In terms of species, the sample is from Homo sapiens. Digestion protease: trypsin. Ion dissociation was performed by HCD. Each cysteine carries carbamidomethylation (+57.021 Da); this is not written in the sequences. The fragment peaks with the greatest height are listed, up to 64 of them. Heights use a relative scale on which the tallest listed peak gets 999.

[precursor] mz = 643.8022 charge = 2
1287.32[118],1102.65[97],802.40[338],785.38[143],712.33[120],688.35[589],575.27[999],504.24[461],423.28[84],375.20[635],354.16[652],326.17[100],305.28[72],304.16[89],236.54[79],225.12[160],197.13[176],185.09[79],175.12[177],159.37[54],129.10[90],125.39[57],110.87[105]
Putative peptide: [Gln->pyro-Glu]-QLEMNLAEAER (confident, 99%)
Formula: C53H87N15O20S; Share of listed intensity explained: 85%; Protein: Golgin subfamily B member 1 (GOLGB1, Q14789); Position in protein: 768-778; Protein's organism: Homo sapiens; Neutral mass: 1285.590 Da
What each peak is: 175.12 [y1], 304.16 [y2], 375.20 [y3], 504.24 [y4], 575.27 [y5], 688.35 [y6], 802.40 [y7], 225.12 [b2], 354.16 [b3], 712.33 [b6], 785.38 [y7-NH3], 197.13 [a2], 326.17 [a3]